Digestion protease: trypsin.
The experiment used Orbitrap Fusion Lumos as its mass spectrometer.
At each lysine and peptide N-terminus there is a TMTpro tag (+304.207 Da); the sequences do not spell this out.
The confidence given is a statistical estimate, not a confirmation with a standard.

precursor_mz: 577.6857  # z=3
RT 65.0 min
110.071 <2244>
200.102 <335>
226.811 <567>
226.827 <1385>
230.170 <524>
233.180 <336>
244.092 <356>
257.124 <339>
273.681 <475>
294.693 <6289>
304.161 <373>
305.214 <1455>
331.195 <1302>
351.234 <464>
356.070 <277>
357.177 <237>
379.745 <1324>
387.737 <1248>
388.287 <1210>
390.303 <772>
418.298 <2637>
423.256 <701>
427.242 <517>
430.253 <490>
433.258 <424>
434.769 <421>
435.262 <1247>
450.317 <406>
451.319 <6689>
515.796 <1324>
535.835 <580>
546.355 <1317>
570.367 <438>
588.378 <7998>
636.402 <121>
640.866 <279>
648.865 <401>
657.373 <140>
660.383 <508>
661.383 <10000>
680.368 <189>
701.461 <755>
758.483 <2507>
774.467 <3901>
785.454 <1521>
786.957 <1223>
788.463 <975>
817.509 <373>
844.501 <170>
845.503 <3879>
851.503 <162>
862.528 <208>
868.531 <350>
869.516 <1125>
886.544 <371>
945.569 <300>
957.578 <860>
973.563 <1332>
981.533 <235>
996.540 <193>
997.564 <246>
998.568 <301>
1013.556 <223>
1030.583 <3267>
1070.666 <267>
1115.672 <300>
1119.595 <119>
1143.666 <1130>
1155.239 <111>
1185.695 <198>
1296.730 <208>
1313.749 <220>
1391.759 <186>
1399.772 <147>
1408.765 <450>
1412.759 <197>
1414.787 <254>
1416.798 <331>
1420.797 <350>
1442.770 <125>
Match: IQDLAQGIHK
Confidence in the match: 99%
Precursor error: +1.0 ppm
Matched intensity: 76%
Cleavages seen: 9 of 9
Precursor neutral mass: 1730.035 Da
Residues whose order the peaks leave open: none
Peaks accounted for: 110.07: immonium H, 200.10: internal-AQ, 244.09: internal-QD, 257.12: internal-AQG, 294.69: y2 2+, 305.21: intact tag, 351.23: y3 2+, 357.18: internal-QDL, 379.75: y4 2+, 390.30: a1, 418.30: b1, 435.26: y5-NH3 2+, 451.32: y1, 535.84: y7 2+, 546.36: b2, 570.37: y2-H2O, 588.38: y2, 640.87: b9 2+, 648.87: y9-NH3 2+, 657.37: y9 2+, 661.38: b3, 701.46: y3, 758.48: y4, 774.47: b4, 817.51: a5, 845.50: b5, 869.52: y5-NH3, 886.54: y5, 945.57: a6, 957.58: y6, 973.56: b6, 1013.56: b7-NH3, 1030.58: b7, 1070.67: y7, 1115.67: a8, 1143.67: b8, 1185.70: y8, 1296.73: y9-NH3, 1313.75: y9